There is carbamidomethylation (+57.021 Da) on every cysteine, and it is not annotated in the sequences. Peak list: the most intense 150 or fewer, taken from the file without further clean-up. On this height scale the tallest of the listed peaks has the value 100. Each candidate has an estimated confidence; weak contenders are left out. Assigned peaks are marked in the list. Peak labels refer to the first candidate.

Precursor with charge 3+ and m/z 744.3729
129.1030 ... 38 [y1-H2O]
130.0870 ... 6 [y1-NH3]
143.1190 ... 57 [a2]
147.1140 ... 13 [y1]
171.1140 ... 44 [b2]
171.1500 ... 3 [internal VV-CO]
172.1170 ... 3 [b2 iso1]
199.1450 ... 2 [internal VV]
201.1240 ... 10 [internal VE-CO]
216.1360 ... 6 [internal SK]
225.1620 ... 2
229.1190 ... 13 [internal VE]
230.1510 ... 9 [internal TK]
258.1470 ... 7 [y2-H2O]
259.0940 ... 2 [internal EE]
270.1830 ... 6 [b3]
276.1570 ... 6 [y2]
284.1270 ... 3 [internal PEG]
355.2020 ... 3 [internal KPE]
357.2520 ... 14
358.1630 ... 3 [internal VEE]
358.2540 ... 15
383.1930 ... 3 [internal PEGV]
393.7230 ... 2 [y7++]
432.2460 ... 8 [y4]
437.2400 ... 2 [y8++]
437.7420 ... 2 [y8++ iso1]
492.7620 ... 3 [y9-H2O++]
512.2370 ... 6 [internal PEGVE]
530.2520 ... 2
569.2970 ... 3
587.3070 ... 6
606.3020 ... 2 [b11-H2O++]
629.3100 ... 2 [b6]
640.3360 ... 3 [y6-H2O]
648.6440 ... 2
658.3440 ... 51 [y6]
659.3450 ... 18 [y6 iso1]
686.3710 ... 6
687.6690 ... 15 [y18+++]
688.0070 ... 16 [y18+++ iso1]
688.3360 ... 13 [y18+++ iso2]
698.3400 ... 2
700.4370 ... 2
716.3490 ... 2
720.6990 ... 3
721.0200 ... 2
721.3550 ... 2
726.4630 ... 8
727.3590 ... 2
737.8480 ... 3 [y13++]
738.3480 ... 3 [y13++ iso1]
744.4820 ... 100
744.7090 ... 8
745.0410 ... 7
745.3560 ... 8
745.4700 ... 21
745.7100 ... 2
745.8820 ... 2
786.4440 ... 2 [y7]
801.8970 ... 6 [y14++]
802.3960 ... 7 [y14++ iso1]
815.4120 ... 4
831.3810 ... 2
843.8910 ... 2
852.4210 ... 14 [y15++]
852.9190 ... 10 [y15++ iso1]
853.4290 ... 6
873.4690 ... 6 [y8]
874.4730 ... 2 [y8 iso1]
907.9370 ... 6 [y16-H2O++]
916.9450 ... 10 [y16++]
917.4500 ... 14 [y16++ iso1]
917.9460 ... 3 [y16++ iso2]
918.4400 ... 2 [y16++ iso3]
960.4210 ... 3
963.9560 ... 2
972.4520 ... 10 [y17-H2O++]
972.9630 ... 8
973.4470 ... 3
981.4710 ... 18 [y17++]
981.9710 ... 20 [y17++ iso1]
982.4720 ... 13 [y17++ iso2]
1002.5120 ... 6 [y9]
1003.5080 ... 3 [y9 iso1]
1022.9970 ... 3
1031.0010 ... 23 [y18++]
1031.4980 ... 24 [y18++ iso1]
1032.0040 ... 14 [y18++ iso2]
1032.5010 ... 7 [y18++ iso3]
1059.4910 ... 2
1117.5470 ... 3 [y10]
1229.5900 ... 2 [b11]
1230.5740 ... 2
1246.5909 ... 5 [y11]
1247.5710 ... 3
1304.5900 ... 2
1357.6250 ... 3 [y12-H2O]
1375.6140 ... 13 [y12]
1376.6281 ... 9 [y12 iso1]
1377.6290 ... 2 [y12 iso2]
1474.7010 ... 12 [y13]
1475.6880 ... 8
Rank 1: AVVEETKVEEDESKPEGVEK
Probability: 0.99
Molecular formula: C94H155N23O39; Monoisotopic mass: 2230.0853 Da; Mass error: +5.2 ppm; Order not fixed by the main ion series: A1-V2, P15-E16, G17-V18

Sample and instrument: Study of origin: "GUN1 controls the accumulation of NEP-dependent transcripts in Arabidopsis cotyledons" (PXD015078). Organism(s): Arabidopsis thaliana. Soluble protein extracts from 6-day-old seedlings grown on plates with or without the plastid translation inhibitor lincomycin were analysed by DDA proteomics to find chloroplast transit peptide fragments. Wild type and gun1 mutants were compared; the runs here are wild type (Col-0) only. Sample details: strain: Col-0; genotype: wild type; material: seedlings (cotyledons); treatment: lincomycin; time: 6 days after sowing; extract: soluble protein fraction. The proteins underwent trypsin digestion. Spectra were acquired on Q Exactive.